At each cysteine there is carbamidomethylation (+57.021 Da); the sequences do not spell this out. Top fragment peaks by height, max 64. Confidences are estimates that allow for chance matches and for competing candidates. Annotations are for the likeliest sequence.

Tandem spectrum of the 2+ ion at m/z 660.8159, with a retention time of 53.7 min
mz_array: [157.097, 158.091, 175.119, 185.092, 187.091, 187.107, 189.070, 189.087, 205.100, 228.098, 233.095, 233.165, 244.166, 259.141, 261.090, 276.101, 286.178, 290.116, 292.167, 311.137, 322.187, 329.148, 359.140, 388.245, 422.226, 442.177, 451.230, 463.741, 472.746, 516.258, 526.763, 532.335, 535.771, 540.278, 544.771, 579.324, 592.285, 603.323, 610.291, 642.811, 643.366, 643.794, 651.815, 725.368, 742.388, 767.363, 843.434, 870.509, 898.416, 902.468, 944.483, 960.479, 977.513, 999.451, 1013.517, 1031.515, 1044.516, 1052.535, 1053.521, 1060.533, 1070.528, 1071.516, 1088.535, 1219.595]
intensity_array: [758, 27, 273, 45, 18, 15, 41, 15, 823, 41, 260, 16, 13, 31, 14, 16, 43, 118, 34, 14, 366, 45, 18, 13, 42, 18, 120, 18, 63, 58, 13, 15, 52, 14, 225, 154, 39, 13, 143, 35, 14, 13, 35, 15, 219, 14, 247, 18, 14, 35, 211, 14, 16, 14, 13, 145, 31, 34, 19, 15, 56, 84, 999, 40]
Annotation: y1 175.119; y2 322.187; y3 451.230; y4 579.324; y5 742.388; y6 843.434; y6^2 422.226; y7 944.483; y7^2 472.746; y8 1031.515; y8^2 516.258; y9 1088.535; y9^2 544.771; y10^2 610.291; b2 233.095; b3 290.116; b9 999.451; y1-17 158.091; y5-17 725.368; y7-18^2 463.741; y9-18 1070.528; y9-17 1071.516; y9-18^2 535.771; b4-18 359.140; a2 205.100; prec-18^2 651.815; int(MG) 189.070; int(ST) 189.087; int(MGS) 276.101; int(YK) 292.167
Possible peptides:
1) TMGSTTYKEFR - confident
PTMs: none | Formula: C57H89N15O19S | Monoisotopic mass: 1319.6180 Da | Explained intensity: 76% | Bond coverage: 10 of 10 | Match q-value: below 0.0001 | From protein: ATP-dependent Clp protease, ATP-binding subunit ClpA (clpA, Q5LNN4) | Position in protein: 330-340 | Precursor neutral mass: 1319.617 Da | Order taken from the database: none

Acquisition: Species in the dataset: Alteromonas macleodii and Ruegeria pomeroyi DSS-3. The sample: strain: DSS-3; material: cells; medium: acetate. Proteolytic enzyme: trypsin. Spectrometer: Orbitrap Fusion.